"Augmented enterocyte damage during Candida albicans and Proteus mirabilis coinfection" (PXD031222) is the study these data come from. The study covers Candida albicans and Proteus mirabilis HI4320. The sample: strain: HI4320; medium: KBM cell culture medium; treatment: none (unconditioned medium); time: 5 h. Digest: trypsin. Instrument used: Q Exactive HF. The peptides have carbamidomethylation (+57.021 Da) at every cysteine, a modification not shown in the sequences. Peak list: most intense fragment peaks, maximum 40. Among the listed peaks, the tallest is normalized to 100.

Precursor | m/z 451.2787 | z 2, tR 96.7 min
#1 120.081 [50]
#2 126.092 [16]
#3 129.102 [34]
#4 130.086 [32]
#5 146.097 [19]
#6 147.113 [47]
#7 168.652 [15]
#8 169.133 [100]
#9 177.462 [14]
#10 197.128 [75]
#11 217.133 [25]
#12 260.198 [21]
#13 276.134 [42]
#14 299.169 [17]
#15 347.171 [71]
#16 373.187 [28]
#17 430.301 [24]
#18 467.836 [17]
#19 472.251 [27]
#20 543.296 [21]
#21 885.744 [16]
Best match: (+26.02)-VAFQAVIK (fairly high, 90%)
Monoisotopic mass: 900.5433 Da
Explained intensity: 81%
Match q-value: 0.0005
Source protein: Large ribosomal subunit protein bL20 (rplT, B4ETK9)
Protein positions: 34-41
Observed mass: 900.543 Da
Peak identities: F immonium 120.081, b1 126.092, y1-H2O 129.102, y1-NH3 130.086, y1 147.113, a2 169.133, b2 197.128, y2 260.198, internal FQ 276.134, internal QAV 299.169, internal AFQ 347.171, y4 430.301, b4 472.251, b5 543.296